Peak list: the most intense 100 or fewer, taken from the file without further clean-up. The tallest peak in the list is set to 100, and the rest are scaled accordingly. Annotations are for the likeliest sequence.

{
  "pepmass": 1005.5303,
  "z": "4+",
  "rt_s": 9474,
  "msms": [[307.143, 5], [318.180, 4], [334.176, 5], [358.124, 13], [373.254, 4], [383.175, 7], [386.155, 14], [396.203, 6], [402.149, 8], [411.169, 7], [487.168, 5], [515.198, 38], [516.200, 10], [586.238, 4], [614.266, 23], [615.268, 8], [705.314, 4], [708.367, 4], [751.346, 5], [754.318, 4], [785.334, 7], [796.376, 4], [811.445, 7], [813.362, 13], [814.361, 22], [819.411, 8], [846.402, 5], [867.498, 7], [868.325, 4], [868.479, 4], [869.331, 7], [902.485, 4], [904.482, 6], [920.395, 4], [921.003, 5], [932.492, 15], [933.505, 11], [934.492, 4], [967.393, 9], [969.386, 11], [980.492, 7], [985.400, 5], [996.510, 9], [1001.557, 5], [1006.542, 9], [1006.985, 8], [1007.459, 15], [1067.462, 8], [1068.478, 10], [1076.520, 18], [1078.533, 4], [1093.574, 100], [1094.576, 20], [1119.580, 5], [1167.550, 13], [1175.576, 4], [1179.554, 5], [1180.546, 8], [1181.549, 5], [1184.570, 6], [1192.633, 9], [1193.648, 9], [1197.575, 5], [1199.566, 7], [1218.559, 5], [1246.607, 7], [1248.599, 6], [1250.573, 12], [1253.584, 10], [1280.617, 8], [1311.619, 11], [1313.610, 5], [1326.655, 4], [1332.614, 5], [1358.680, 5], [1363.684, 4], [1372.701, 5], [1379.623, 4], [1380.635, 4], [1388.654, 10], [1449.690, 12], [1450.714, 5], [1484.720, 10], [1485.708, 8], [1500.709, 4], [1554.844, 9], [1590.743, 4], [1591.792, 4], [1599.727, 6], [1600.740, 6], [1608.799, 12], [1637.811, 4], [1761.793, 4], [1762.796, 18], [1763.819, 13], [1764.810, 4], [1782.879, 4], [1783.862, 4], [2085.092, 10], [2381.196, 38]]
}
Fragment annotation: y8 at 996.51 | y9 +P at 1093.57 | y10 +V at 1192.63 | y17++ at 934.49 | b6 at 819.41 | b7 +I at 932.49 | b22 at 2381.20 | y5-NH3++ at 318.18 | y14-NH3++ at 811.45 | int. IYG at 334.18 | y9 isotope at 1094.58
Best candidate: KVEWEFIPTSGLKPGMHITGGDIYGIVPENTLVQHR (prob. 90%)
Modified residues: none
Molecular formula: C183H284N48O52S
Monoisotopic mass: 4018.0775 Da
Precursor error: +3.6 ppm
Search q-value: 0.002
Protein's organism: Schistosoma mansoni

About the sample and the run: Organism: Schistosoma mansoni. Sample details: material: male head; time: adult, 45 days after mouse infection; sex: male. Enzyme: trypsin.